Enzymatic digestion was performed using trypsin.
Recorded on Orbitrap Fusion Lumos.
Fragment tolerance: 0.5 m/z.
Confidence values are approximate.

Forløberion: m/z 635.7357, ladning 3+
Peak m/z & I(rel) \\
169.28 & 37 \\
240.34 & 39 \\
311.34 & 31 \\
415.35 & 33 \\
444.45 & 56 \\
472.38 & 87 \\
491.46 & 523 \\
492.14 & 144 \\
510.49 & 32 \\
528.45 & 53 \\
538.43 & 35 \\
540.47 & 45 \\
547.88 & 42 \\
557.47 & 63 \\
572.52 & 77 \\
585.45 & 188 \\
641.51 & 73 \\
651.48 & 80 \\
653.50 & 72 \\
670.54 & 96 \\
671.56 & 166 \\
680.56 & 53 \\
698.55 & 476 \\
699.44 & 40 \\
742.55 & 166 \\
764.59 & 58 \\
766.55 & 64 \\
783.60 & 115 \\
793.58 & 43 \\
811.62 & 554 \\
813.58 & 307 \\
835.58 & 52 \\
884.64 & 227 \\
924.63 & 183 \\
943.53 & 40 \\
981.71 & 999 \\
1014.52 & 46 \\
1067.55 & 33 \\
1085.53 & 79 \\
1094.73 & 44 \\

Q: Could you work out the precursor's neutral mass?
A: 1904.185 Da, calculated as (m/z − 1.00728) × 3.

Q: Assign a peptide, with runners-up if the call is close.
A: IGPFGLLIIPAAAVQLLAK, 0.99

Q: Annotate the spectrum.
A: 240.34: a3 | 415.35: b4 | 444.45: y4 | 472.38: b5 | 491.46: y10(2+) | 547.88: y11(2+) | 557.47: a6 | 572.52: y5 | 585.45: b6 | 653.50: y6-H2O | 670.54: a7 | 671.56: y6 | 680.56: b7-H2O | 698.55: b7 | 699.44: b7 isotope | 742.55: y7 | 783.60: a8 | 793.58: b8-H2O | 811.62: b8 | 813.58: y8 | 835.58: b17-H2O(2+) | 884.64: y9 | 924.63: b9 | 981.71: y10 | 1094.73: y11

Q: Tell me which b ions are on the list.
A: b4, b5, b6, b7, b8 and b9.